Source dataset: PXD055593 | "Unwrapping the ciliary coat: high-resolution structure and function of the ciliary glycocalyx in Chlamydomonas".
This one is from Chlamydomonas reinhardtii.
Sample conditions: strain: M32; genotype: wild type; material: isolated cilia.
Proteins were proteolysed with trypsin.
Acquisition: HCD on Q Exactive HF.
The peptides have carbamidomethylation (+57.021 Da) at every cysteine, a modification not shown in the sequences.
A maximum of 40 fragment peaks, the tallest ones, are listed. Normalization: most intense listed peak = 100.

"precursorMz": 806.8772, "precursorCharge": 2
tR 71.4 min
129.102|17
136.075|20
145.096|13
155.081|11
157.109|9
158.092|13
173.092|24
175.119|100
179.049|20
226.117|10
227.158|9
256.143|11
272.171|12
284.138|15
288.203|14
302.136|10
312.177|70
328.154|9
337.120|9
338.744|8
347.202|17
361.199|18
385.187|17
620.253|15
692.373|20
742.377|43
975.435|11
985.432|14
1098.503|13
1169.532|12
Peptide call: TAEAAALTSGYDDTAR
Posterior probability: 90%
Could also be: -
PTMs: none
Monoisotopic mass: 1611.7376 Da
Mass error: +1.4 ppm
Intensity explained: 44%
Bond coverage: 7 of 15
Peak labels:
136.075,Imm-Y
145.096,a2+
155.081,b2-H2O+
157.109,y1-H2O+
158.092,y1-NH3+
173.092,b2+
175.119,y1+
302.136,b3+
347.202,y3+
985.432,y9+
1098.503,y10+
1169.532,y11+